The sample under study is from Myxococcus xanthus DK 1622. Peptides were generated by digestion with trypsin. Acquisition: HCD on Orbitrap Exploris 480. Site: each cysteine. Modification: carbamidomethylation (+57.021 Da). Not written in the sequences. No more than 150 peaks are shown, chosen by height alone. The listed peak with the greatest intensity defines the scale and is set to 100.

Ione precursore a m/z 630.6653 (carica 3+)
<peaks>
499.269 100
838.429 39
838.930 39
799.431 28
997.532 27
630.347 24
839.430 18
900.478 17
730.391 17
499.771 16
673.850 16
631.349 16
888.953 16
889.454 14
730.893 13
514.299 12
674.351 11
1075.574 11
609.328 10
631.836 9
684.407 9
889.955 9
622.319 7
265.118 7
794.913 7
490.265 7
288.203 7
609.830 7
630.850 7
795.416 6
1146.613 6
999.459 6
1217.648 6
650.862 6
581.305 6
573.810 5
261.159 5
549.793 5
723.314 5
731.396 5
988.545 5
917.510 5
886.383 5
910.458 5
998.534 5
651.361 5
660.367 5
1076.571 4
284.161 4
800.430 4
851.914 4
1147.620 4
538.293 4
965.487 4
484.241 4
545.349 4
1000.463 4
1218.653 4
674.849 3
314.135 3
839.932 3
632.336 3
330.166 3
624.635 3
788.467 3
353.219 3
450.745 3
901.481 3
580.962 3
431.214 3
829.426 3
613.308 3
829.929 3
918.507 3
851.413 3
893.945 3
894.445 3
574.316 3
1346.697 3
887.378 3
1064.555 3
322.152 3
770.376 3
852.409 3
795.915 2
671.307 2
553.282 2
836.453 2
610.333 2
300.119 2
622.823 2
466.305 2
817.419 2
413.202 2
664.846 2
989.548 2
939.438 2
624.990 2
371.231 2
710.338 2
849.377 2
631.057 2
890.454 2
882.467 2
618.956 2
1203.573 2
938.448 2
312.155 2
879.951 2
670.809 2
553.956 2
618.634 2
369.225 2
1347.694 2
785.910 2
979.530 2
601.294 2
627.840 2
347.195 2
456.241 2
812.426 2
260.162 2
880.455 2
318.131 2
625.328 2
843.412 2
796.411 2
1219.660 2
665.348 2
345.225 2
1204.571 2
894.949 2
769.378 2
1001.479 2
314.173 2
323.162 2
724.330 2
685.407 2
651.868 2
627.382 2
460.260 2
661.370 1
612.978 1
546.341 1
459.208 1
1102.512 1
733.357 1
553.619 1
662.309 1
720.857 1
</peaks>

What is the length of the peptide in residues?
The peptide is 18 residues long.

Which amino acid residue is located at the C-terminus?
Arginine, R.

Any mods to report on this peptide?
No.

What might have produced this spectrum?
{"LTSELEAASAEKDSLGLR": "99%"}

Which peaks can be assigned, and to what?
b_3-H2O 284.161
y_2 288.203
internal TSE-H2O 300.119
internal SEL-H2O 312.155
internal LEA 314.173
internal TSE 318.131
internal SEL 330.166
y_3 345.225
internal SLGL 371.231
b_4-H2O 413.202
b_4 431.214
y_8-NH3++ 450.745
internal SELE 459.208
y_10++ 538.293
y_11++ 573.810
y_11++ isotope 574.316
y_12++ 609.328
y_12++ isotope 609.830
y_12++ 2nd isotope 610.333
parent-NH3+++ 624.990
parent-NH3+++ isotope 625.328
y_6 660.367
y_6 isotope 661.370
y_13-H2O++ 664.846
y_13-H2O++ isotope 665.348
y_13++ 673.850
y_13++ isotope 674.351
y_13++ 2nd isotope 674.849
y_14++ 730.391
y_14++ isotope 730.893
y_14++ 2nd isotope 731.396
y_15-H2O++ 785.910
y_7 788.467
y_15++ 794.913
y_15++ isotope 795.416
y_15++ 2nd isotope 795.915
y_15++ 3rd isotope 796.411
y_16-H2O++ 829.426
y_16-H2O++ isotope 829.929
y_16++ 838.429
y_16++ isotope 838.930
y_16++ 2nd isotope 839.430
y_16++ 3rd isotope 839.932
y_17-H2O++ 879.951
y_17-H2O++ isotope 880.455
y_17++ 888.953
y_17++ isotope 889.454
y_17++ 2nd isotope 889.955
y_17++ 3rd isotope 890.454
y_8-NH3 900.478
y_8-NH3 isotope 901.481
y_8 917.510
y_8 isotope 918.507
y_9 988.545
y_9 isotope 989.548
y_10 1075.574
y_10 isotope 1076.571
y_11 1146.613
y_11 isotope 1147.620
y_12 1217.648
y_12 isotope 1218.653
y_12 2nd isotope 1219.660
y_13 1346.697
y_13 isotope 1347.694

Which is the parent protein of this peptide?
Uncharacterized protein (MXAN_1142, Q1DD71), residues 282 to 299.

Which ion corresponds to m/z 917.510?
The ion y_8 gives the peak at m/z 917.510; it corresponds to the last 8 residues (EKDSLGLR), charge 1+.

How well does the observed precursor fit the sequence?
The computed m/z is 630.6653; the error is therefore -0.1 ppm.

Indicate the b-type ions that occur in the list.
b4.